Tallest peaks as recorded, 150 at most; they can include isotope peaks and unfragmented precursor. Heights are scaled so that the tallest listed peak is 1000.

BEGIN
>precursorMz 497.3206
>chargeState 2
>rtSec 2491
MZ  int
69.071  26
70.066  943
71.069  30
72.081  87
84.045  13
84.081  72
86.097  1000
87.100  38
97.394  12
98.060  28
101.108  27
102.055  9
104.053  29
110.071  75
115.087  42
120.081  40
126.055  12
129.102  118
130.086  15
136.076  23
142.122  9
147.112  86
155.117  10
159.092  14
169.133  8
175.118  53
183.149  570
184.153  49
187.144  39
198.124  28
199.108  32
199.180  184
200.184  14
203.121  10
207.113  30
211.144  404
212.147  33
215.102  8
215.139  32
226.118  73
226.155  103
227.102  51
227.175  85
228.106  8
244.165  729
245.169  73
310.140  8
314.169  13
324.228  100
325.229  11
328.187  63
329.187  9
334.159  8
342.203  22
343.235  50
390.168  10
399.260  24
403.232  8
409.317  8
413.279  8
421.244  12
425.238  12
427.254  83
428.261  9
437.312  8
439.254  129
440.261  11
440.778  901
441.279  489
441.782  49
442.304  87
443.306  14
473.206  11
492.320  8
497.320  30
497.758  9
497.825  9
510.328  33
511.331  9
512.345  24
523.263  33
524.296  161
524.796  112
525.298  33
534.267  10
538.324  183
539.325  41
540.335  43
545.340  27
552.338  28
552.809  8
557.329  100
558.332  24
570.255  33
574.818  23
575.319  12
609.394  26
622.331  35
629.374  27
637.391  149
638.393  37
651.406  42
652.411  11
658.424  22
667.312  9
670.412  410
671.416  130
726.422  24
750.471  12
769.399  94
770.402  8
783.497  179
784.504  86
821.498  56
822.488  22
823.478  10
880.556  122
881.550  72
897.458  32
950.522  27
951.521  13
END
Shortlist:
1. IPILDVVPK | 99%
Modifications: none
Chemical formula: C48H84N10O12
Theoretical neutral mass: 992.6270 Da
Mass error: -0.4 ppm
Share of listed intensity explained: 82%
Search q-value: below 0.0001
Protein match: Fructose-1,6-bisphosphatase isozyme 2 (NEZAVI_LOCUS15493, A0A9P0MZ91)
Residues: 302-310
Measured neutral mass: 992.627 Da
Fragment ions: immonium P at 70.066 | immonium P M+1 at 71.069 | immonium V at 72.081 | immonium K-NH3 at 84.081 | immonium L/I at 86.097 | immonium L/I M+1 at 87.100 | immonium K at 101.108 | y1-H2O at 129.102 | y1-NH3 at 130.086 | y1 at 147.112 | a2 at 183.149 | a2 M+1 at 184.153 | internal-IL-CO at 199.180 | internal-IL-CO M+1 at 200.184 | b2 at 211.144 | b2 M+1 at 212.147 | internal-DV at 215.102 | y2-H2O at 226.155 | internal-IL at 227.175 | y2 at 244.165 | y2 M+1 at 245.169 | internal-DVV at 314.169 | b3 at 324.228 | b3 M+1 at 325.229 | internal-LDV at 328.187 | internal-ILD at 342.203 | y3 at 343.235 | a4 at 409.317 | internal-LDVV at 427.254 | internal-LDVV M+1 at 428.261 | b4 at 437.312 | internal-PILD at 439.254 | internal-PILD M+1 at 440.261 | y8++ at 440.778 | y8++ M+1 at 441.279 | y8++ M+2 at 441.782 | y4 at 442.304 | y4 M+1 at 443.306 | parent++ at 497.320 | parent++ M+1 at 497.825 | internal-PILDV at 538.324 | internal-PILDV M+1 at 539.325 | b5 at 552.338 | y5 at 557.329 | y5 M+1 at 558.332 | internal-PILDVV at 637.391 | internal-PILDVV M+1 at 638.393 | b6 at 651.406 | b6 M+1 at 652.411 | y6 at 670.412 | y6 M+1 at 671.416 | b7 at 750.471 | y7 at 783.497 | y7 M+1 at 784.504 | y8 at 880.556
Looks chimeric with: DPYPPPPPPPFLR [z=3] - y1 at 175.118 | b5 at 570.255 | y5 at 629.374 | b6 at 667.312 | y7 at 823.478

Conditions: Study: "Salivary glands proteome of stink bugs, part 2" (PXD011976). The biological material was derived from Nezara viridula. Conditions of this sample: material: salivary glands; sex and stage: mature female; extract: soluble protein extract, trypsin digest. Peptides were produced with trypsin as the protease. Acquisition instrument: Q Exactive Plus.